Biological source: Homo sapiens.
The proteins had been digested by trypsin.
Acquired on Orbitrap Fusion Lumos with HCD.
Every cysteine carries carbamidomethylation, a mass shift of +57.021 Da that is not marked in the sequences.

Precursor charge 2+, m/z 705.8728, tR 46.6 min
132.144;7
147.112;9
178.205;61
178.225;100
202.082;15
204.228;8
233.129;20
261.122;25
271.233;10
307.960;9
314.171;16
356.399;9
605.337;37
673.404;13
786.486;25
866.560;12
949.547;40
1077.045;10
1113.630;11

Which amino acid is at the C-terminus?
Residue: lysine (K).

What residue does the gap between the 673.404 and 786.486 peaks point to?
Gap 113.082: leucine or isoleucine (L/I), residue mass 113.084.

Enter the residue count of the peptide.
Residues: 11.

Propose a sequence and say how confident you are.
{"SNPYYIVK[GG]QGK": "90%", "SNPYYIVKQGK[GG]": "5%"}
The fragments leave the site open.

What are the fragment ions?
949.55 y7, 605.34 y9++, 786.49 y6, 202.08 b2, 673.40 y5, 147.11 y1